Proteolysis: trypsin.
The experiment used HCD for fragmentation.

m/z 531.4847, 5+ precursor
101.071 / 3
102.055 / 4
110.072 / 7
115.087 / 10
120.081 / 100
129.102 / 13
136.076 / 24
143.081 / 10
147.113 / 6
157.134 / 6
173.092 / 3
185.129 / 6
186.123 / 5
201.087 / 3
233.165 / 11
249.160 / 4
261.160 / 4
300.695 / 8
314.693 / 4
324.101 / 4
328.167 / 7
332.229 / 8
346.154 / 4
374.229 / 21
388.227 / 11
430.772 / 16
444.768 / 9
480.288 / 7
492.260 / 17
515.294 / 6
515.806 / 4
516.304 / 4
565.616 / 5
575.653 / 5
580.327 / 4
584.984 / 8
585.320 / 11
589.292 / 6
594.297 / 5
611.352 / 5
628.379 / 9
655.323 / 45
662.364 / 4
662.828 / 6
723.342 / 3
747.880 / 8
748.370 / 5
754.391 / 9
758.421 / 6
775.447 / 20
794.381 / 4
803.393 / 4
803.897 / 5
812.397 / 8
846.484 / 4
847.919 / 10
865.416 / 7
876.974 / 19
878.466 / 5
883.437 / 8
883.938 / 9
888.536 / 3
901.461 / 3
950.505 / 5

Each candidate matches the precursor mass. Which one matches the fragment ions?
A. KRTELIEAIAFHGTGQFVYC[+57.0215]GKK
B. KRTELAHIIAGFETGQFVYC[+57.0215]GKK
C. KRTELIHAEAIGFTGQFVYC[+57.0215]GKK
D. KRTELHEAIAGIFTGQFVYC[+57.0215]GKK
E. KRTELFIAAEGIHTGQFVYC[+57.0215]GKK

KRTELFIAAEGIHTGQFVYC[+57.0215]GKK (E).

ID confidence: 99%
Peak assignments:
m/z 147.113: y_1+
m/z 332.229: y_3+
m/z 492.260: y_4+
m/z 655.323: y_5+
m/z 328.167: y_5++
m/z 754.391: y_6+
m/z 901.461: y_7+
m/z 594.297: y_10++
m/z 662.828: y_11++
m/z 747.880: y_13++
m/z 812.397: y_14++
m/z 847.919: y_15++
m/z 565.616: y_15+++
m/z 883.437: y_16++
m/z 589.292: y_16+++
m/z 515.294: b_4+
m/z 628.379: b_5+
m/z 314.693: b_5++
m/z 775.447: b_6+
m/z 388.227: b_6++
m/z 888.536: b_7+
m/z 444.768: b_7++
m/z 480.288: b_8++
m/z 515.806: b_9++
m/z 580.327: b_10++
m/z 876.974: b_16++
m/z 584.984: b_16+++
m/z 950.505: b_17++
m/z 129.102: y_1-H2O+
m/z 803.393: y_14-H2O++
m/z 611.352: b_5-NH3+
m/z 758.421: b_6-NH3+
m/z 115.087: int AA-CO
m/z 143.081: int AA
m/z 157.134: int IA-CO
m/z 173.092: int AE-CO
m/z 185.129: int IA
m/z 186.123: int GK
m/z 201.087: int AE
m/z 233.165: int LF-CO
m/z 261.160: int LF
m/z 324.101: int YC[+57.0215]
m/z 346.154: int C[+57.0215]GK
m/z 101.071: imm Q
m/z 102.055: imm E
m/z 110.072: imm H
m/z 120.081: imm F
m/z 136.076: imm Y
m/z 516.304: b_9++ 13C
m/z 585.320: b_16+++ 13C
m/z 803.897: y_14-H2O++ 13C
m/z 883.938: y_16++ 13C